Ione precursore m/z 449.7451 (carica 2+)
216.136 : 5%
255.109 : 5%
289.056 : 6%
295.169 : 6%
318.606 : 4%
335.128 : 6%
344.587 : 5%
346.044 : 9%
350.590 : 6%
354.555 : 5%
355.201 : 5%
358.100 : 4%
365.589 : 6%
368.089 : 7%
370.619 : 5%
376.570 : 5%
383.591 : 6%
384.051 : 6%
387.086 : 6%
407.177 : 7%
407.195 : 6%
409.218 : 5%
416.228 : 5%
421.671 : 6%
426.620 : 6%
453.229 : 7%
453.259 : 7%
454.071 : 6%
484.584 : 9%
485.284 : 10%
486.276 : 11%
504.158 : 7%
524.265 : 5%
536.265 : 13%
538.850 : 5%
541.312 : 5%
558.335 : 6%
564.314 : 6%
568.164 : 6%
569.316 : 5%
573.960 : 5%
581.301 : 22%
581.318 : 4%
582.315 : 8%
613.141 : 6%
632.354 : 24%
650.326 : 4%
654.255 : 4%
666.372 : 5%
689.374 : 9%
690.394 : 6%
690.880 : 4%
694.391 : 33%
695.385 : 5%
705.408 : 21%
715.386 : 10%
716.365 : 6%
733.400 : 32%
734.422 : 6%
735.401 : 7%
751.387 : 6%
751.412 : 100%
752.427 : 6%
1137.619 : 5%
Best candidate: FGIRTGTF
Est. probability: 0.99
Formula: C42H63N11O11; Mass error: +5.3 ppm; Matched intensity: 43%; Cleavages seen: 5 of 7; Measured neutral mass: 897.476 Da
Peaks accounted for:
407.195,y4-H2O
416.228,RTGT internal
581.301,y5
632.354,b6
694.391,y6
705.408,a7
715.386,b7-H2O
733.400,b7
751.412,y7

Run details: Organism(s): Mus musculus. Sample details: material: plasma; extract: endogenous peptide extract. Digestion: none; peptides measured without protease treatment. Run on timsTOF HT.